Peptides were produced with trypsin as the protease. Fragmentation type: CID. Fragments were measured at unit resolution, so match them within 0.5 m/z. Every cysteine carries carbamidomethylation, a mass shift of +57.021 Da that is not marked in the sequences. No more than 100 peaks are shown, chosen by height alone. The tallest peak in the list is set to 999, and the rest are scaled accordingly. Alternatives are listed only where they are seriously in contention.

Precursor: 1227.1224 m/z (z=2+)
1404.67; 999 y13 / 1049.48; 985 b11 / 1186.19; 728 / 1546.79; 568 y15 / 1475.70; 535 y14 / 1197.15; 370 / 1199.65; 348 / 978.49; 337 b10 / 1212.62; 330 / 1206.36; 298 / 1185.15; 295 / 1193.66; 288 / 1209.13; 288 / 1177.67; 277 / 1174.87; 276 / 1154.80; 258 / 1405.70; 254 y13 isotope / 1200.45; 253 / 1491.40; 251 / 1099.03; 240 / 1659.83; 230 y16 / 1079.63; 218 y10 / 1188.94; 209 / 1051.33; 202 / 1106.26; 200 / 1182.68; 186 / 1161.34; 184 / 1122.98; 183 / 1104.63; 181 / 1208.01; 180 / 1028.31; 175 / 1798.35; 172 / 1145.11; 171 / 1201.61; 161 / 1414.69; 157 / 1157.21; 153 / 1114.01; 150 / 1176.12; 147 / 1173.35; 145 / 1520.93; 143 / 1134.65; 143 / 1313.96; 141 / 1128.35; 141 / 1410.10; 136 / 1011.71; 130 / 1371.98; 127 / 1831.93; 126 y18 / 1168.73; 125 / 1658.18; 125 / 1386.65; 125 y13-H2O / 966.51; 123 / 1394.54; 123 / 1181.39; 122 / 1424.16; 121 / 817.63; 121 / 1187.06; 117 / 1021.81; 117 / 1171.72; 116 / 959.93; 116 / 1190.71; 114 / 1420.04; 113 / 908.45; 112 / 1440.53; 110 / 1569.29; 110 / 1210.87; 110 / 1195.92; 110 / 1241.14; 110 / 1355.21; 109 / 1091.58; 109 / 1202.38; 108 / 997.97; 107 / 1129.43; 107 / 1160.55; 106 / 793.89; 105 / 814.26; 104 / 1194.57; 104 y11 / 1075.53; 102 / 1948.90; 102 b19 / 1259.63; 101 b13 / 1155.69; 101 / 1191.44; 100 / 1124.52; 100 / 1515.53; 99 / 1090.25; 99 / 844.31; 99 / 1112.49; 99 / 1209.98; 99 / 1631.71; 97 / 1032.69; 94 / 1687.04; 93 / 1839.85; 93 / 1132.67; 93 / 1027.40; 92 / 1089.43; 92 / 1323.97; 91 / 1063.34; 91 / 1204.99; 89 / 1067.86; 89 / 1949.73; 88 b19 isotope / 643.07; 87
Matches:
  GHNDVVTAIAAPIDNSPYIVSGSR (0.90)
Elemental formula: C106H169N31O36 | Precursor mass error: -1.8 ppm | Intensity explained: 26% | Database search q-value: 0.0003 | Observed mass: 2452.230 Da | Order not fixed by the main ion series: G1-V6, T7-A8, P12-I13, N15-I19, V20-R24